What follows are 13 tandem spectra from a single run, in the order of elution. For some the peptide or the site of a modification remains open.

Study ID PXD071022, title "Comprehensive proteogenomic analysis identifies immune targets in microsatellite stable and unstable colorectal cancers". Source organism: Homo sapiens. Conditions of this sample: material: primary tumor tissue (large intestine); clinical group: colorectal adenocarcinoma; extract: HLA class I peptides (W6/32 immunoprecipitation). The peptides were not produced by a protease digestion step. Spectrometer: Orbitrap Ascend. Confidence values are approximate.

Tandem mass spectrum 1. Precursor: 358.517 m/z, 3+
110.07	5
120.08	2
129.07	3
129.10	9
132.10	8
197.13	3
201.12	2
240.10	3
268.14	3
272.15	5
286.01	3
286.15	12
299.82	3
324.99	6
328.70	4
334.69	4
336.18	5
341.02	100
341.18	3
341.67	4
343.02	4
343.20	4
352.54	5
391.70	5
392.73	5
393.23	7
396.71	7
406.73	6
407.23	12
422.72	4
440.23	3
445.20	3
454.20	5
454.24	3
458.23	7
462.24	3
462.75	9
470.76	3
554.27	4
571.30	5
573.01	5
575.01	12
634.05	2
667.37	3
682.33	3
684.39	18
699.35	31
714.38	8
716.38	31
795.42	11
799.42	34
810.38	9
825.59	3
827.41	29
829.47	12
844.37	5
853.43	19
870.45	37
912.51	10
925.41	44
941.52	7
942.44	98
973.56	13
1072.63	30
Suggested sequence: REREQQDL [0.99]
Mods: none
Molecular formula: C42H72N16O17
Backbone bonds with an ion: 5 of 7
Organism: Homo sapiens
Measured neutral mass: 1072.529 Da
Fragment assignments: y1 (132.10), b2 (286.15), b4 (571.30), b5 (699.35), b6 (827.41), b7 (942.44), b2-H2O (268.14), b4-NH3 (554.27), b5-NH3 (682.33), b5-H2O^2+ (341.18), b5-NH3^2+ (341.67), b6-NH3 (810.38), b7-NH3 (925.41), a6 (799.42)

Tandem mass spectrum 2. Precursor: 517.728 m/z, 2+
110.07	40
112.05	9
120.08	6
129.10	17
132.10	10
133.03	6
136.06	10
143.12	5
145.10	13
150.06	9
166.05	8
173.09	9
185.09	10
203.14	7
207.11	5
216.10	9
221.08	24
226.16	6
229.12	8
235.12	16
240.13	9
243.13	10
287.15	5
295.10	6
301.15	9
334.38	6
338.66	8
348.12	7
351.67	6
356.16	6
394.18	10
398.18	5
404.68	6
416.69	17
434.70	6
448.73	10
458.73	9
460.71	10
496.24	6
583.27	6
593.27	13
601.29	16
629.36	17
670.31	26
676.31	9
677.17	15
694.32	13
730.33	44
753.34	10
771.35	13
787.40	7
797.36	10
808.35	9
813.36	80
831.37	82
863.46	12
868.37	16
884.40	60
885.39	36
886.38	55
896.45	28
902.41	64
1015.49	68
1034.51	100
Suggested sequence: KPDEAETNM [0.90]
Mods: none
Molecular formula: C41H67N11O18S
Backbone bonds with an ion: 4 of 8
Organism: Homo sapiens
Measured neutral mass: 1033.441 Da
Fragment assignments: y1 (150.06), b2 (226.16), b6 (670.31), b7 (771.35), b8 (885.39), y3-NH3 (348.12), b7-H2O (753.34), b8-NH3 (868.37)

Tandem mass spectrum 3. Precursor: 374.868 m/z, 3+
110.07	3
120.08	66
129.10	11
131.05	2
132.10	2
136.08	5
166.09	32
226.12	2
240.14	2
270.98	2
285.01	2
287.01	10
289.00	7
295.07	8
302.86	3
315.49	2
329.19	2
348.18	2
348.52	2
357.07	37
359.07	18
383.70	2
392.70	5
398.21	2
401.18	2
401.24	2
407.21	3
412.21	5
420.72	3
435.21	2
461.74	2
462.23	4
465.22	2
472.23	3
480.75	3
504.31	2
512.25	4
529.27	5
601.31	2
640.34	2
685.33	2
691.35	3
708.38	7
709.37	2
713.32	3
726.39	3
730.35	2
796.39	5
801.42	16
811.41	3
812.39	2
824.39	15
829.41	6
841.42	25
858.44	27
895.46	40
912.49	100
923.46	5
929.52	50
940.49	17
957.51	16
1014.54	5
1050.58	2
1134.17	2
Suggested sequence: KERDKSNVF [0.99]
Mods: none
Molecular formula: C48H79N15O16
Backbone bonds with an ion: 4 of 8
Organism: Homo sapiens
Measured neutral mass: 1121.582 Da
Fragment assignments: y1 (166.09), b4 (529.27), b5^2+ (329.19), b7 (858.44), b8 (957.51), b2-H2O (240.14), b4-NH3 (512.25), b5-NH3 (640.34), b6-H2O (726.39), b7-NH3 (841.42), b7-H2O^2+ (420.72), b8-NH3 (940.49), a8 (929.52), immonium F (120.08)

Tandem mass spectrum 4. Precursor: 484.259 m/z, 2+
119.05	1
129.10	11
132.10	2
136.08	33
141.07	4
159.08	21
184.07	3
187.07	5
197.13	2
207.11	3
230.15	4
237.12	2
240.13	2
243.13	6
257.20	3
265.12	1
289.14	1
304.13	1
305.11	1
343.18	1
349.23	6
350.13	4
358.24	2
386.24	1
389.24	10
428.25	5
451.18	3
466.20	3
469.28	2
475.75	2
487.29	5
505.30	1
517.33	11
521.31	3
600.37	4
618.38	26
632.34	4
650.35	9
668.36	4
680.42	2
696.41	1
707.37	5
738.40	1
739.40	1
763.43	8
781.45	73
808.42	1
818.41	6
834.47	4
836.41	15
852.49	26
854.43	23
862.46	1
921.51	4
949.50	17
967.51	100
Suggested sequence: DAYTKKEL [0.99]
Mods: none
Molecular formula: C43H70N10O15
Backbone bonds with an ion: 7 of 7
Organism: Homo sapiens
Measured neutral mass: 966.503 Da
Fragment assignments: y1 (132.10), y3 (389.24), y4 (517.33), y5 (618.38), y6 (781.45), y7 (852.49), b2 (187.07), b3 (350.13), b4 (451.18), b6 (707.37), b7 (836.41), y2-H2O (243.13), y5-H2O (600.37), y6-H2O (763.43), y7-H2O (834.47), b7-H2O (818.41), a2 (159.08), a7 (808.42), precursor-NH3^2+ (475.75), precursor (967.51), int. TK (230.15), int. YT-CO (237.12), int. KK (257.20), int. YT (265.12), int. TKK (358.24), int. KKE (386.24), int. TKKE (487.29), int. YTKK (521.31), immonium Y (136.08)

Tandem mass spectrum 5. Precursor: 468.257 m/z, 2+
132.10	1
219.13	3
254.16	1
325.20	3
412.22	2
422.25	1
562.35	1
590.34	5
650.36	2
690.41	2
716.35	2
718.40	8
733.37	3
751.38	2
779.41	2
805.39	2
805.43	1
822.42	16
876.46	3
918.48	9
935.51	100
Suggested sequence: REFSGRAL [0.65]; REQYRAL [0.25]
More than one peptide fits the precursor and some of the fragments.
Measured neutral mass: 934.499 Da
Fragment assignments under the best match: y1 (132.10), y6 (650.36), y7 (779.41), b6 (733.37), b6-NH3 (716.35), precursor (935.51)
Further peaks fit a co-eluting peptide: RPAPPAQSL [z=2] - y2 (219.13), b2 (254.16), b3 (325.20), b4 (422.25), b6 (590.34), b7 (718.40), b8 (805.43)

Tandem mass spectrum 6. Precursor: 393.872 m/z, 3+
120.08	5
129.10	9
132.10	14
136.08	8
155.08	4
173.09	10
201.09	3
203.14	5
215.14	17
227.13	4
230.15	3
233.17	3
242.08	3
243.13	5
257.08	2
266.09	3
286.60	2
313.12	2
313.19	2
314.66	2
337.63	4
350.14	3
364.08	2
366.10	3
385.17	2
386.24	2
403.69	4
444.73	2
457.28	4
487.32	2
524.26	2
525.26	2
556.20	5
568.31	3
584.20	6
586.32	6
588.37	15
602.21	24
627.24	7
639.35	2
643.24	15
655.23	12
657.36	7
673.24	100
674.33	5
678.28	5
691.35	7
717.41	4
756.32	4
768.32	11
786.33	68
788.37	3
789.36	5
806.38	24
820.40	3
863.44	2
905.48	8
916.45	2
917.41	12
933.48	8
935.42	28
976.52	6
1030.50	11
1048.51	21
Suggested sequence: LEKRYNEDL [0.85]
Mods: none
Molecular formula: C51H82N14O18
Backbone bonds with an ion: 3 of 8
Organism: Homo sapiens
Measured neutral mass: 1178.594 Da
Fragment assignments: y1 (132.10), b2 (243.13), b7 (933.48), b8 (1048.51), y8-NH3^2+ (525.26), b7-NH3 (916.45), b8-H2O (1030.50), a2 (215.14), a7 (905.48), immonium Y (136.08)

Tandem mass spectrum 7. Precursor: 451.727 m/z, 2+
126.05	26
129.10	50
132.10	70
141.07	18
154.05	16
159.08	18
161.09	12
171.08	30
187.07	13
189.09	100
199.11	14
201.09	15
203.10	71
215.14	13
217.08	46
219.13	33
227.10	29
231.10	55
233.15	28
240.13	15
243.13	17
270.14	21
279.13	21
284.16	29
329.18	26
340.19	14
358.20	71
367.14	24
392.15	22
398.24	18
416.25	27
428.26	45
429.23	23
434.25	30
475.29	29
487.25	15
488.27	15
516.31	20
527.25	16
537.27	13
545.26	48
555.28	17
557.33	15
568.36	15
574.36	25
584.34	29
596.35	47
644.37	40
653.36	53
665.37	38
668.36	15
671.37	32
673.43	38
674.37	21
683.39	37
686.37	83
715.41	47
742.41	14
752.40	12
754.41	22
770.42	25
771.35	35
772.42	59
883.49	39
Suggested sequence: SEEKAPEL [0.99]
Mods: none
Molecular formula: C38H63N9O16
Backbone bonds with an ion: 5 of 7
Organism: Homo sapiens
Measured neutral mass: 901.439 Da
Fragment assignments: y1 (132.10), y3 (358.20), y4 (429.23), y5 (557.33), y6 (686.37), b2 (217.08), b5 (545.26), b7 (771.35), y2-H2O (243.13), y3-H2O (340.19), y6-H2O (668.36), b5-H2O (527.25), a2 (189.09), int. EKA (329.18)
Further peaks fit a co-eluting peptide: TEVVKNTL [z=2] - b2 (231.10), y2 (233.15), y4 (475.29), y5 (574.36), b6 (671.37), y6 (673.43), b7 (772.42)

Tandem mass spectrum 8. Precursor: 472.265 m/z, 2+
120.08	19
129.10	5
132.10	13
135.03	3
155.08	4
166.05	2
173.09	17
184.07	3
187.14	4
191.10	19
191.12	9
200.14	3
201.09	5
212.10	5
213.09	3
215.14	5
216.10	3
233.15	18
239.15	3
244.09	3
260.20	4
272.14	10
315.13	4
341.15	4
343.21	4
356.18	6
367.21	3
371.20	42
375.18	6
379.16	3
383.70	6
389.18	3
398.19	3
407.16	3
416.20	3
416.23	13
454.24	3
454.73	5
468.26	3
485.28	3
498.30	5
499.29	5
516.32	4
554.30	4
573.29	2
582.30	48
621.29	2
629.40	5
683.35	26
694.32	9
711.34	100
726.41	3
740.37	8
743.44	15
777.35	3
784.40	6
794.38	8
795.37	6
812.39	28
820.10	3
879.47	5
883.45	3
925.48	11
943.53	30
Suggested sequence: AENIQQKL [0.90]
Mods: none
Molecular formula: C40H70N12O14
Backbone bonds with an ion: 5 of 7
Organism: Homo sapiens
Measured neutral mass: 942.515 Da
Fragment assignments: y1 (132.10), y2 (260.20), y4 (516.32), y5 (629.40), y6 (743.44), b2 (201.09), b3 (315.13), y4-H2O (498.30), y4-NH3 (499.29), y6-NH3 (726.41), a2 (173.09)

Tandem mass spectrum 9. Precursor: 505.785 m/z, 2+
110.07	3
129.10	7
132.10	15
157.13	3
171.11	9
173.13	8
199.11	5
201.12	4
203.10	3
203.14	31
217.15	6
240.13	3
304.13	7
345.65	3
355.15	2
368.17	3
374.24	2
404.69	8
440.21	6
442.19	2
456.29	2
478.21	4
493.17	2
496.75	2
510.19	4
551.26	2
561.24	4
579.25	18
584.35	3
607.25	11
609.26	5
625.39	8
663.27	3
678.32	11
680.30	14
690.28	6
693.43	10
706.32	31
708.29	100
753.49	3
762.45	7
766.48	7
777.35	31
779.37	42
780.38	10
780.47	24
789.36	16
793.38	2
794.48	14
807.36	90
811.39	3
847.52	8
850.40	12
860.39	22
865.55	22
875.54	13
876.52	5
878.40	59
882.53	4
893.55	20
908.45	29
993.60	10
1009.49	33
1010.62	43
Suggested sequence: TEPVQPRAL [0.90]
Mods: none
Molecular formula: C44H75N13O14
Backbone bonds with an ion: 5 of 8
Organism: Homo sapiens
Measured neutral mass: 1009.555 Da
Fragment assignments: y1 (132.10), y2 (203.14), y4 (456.29), y5 (584.35), y7 (780.47), a2 (203.10)
Further peaks fit a co-eluting peptide: TPQDHEVAL [z=2] - b2 (199.11), b4 (442.19), b5 (579.25), b6 (708.29), b7 (807.36), y7 (811.39), b8 (878.40), y8 (908.45)

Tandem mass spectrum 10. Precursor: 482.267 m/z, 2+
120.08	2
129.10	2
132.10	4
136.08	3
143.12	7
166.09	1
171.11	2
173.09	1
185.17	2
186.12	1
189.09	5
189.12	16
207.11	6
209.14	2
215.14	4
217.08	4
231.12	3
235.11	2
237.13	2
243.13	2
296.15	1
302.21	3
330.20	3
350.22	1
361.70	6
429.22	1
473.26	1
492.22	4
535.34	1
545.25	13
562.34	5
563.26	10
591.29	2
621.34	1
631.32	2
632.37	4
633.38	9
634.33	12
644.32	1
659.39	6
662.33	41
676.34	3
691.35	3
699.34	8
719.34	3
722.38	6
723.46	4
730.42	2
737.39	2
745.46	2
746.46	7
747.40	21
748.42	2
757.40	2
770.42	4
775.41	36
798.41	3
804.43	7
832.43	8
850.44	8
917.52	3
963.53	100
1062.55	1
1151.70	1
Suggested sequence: [-17.0265]-QEGKHVIGL [0.99]
Mods: cyclisation to pyroglutamate on the N-terminus
Molecular formula: C43H70N12O13
Backbone bonds with an ion: 5 of 8
Organism: Homo sapiens
Measured neutral mass: 962.519 Da
Fragment assignments: y1 (132.10), y2 (189.12), y3 (302.21), y7 (723.46), b5 (563.26), b6 (662.33), b7 (775.41), b8 (832.43), y2-H2O (171.11), b5-H2O (545.25), b6-H2O (644.32), b7-H2O (757.40), a8 (804.43), precursor-H2O^2+ (473.26), precursor (963.53), int. HVI (350.22)

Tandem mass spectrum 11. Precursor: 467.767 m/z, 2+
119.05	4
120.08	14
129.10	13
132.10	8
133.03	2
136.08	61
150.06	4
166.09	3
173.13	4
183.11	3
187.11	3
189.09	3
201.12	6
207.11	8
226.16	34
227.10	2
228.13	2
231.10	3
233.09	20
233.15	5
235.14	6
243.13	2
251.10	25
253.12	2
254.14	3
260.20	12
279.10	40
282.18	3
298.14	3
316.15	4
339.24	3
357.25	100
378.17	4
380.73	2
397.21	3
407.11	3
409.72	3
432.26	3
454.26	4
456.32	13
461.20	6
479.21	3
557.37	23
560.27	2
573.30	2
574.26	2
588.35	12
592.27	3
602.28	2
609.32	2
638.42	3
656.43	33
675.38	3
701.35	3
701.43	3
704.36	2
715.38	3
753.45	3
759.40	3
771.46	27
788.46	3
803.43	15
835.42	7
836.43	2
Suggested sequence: YDVTVPKL [0.99]
Mods: none
Molecular formula: C44H71N9O13
Backbone bonds with an ion: 7 of 7
Organism: Homo sapiens
Measured neutral mass: 933.519 Da
Fragment assignments: y1 (132.10), y2 (260.20), y3 (357.25), y4 (456.32), y5 (557.37), y6 (656.43), y7 (771.46), b2 (279.10), b3 (378.17), b4 (479.21), b7 (803.43), y3-H2O (339.24), y6-H2O (638.42), y7-H2O (753.45), b4-H2O (461.20), b5-H2O (560.27), a2 (251.10), int. VT-CO (173.13), int. VT-H2O (183.11), int. VT (201.12), int. PK (226.16), int. DVT-H2O (298.14), int. DVT (316.15), immonium Y (136.08)

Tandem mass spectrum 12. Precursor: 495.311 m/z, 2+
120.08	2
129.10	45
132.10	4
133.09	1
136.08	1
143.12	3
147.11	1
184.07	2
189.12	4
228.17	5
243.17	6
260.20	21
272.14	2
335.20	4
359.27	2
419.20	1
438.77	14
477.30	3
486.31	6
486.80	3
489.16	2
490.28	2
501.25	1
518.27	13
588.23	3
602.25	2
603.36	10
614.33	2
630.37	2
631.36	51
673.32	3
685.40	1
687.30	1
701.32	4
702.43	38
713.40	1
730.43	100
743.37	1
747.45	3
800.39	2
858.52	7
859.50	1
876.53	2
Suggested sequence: RDFVLVKL [0.99]
Mods: none
Molecular formula: C47H80N12O11
Backbone bonds with an ion: 6 of 7
Organism: Homo sapiens
Measured neutral mass: 988.607 Da
Fragment assignments: y1 (132.10), y2 (260.20), y3 (359.27), b2 (272.14), b3 (419.20), b4 (518.27), b5 (631.36), b6 (730.43), b7 (858.52), y2-NH3 (243.17), b4-NH3 (501.25), b5-NH3 (614.33), b6-NH3 (713.40), a4 (490.28), a5 (603.36), a6 (702.43), precursor-H2O^2+ (486.31), precursor-NH3^2+ (486.80), int. VK (228.17), immonium F (120.08)

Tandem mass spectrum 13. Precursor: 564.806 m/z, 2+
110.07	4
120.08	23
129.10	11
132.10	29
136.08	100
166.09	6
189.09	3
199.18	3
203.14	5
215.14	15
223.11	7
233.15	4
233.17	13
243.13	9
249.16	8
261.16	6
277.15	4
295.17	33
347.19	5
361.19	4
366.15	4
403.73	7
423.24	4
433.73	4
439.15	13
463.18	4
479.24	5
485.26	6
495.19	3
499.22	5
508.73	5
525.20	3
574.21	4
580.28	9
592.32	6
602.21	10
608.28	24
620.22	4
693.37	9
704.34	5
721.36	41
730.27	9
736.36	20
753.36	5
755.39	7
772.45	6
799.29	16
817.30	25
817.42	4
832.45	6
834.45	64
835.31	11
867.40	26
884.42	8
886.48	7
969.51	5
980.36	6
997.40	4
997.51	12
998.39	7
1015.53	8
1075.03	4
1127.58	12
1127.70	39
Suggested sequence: IENNHILYL [0.98]
Mods: none
Molecular formula: C52H81N13O15
Backbone bonds with an ion: 6 of 8
Organism: Homo sapiens
Measured neutral mass: 1127.597 Da
Fragment assignments: y1 (132.10), y2 (295.17), y7 (886.48), y8 (1015.53), b2 (243.13), b5 (608.28), b6 (721.36), b6^2+ (361.19), b7 (834.45), b8 (997.51), y2-H2O (277.15), b6-NH3 (704.34), b7-NH3 (817.42), a2 (215.14), a5 (580.28), a6 (693.37), a8 (969.51), int. NNH (366.15), int. NNHI (479.24), int. ENNH (495.19), immonium H (110.07), immonium Y (136.08)